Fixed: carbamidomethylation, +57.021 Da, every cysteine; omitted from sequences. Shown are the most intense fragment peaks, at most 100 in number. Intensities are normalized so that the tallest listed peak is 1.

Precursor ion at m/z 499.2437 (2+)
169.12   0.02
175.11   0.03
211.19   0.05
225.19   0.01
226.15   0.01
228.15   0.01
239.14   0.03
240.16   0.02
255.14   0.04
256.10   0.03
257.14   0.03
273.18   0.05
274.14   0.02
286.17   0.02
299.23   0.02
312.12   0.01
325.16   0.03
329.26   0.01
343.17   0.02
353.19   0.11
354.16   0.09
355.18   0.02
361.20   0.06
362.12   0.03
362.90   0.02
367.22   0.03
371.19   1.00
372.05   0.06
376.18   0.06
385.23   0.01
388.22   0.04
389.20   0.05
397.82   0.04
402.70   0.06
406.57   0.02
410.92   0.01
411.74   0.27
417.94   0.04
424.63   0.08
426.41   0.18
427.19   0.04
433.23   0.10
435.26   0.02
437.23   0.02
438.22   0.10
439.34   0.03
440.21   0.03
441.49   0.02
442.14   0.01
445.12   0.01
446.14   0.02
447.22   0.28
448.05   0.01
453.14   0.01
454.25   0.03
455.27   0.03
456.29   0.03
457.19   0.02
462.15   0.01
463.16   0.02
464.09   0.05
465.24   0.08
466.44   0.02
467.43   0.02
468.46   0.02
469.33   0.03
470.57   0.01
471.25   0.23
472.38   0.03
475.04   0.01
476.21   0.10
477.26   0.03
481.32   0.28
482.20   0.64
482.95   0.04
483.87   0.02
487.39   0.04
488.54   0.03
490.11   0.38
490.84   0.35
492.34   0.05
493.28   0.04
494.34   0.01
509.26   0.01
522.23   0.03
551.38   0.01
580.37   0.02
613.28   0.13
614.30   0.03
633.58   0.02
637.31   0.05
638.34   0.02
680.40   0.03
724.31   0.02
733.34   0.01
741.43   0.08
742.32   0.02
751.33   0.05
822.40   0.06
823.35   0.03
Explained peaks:
175.11  y1 +R
361.20  y3 +SV
476.21  y4 +D
613.28  y5 +H
741.43  y6 +Q
371.19  y6++
522.23  b5
637.31  b6 +D
426.41  y7-H2O++
239.14  b3-H2O
367.22  b4-H2O
490.11  p-H2O++
477.26  y4 iso1
614.30  y5 iso1
638.34  b6 iso1
742.32  y6 iso1
Interpretation: GAQQHDSVR [confident]
Modifications: none; Elemental formula: C39H64N16O15; Calculated mass: 996.4737 Da; Precursor mass error: -0.9 ppm; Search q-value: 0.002; Observed mass: 996.473 Da; Specificity: one end was not made by the enzyme; Order not fixed by the main ion series: G1-Q3, S7-V8

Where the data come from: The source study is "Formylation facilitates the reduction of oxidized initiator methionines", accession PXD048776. organism=Escherichia coli. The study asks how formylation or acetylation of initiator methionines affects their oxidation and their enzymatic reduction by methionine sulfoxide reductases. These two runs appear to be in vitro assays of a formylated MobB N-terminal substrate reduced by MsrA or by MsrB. Experimental condition: method: C18 nanoLC, Orbitrap Fusion Lumos, positive mode, DDA CID. Protease: trypsin. Fragmentation was done with CID. Fragment m/z values are accurate only to about 0.5.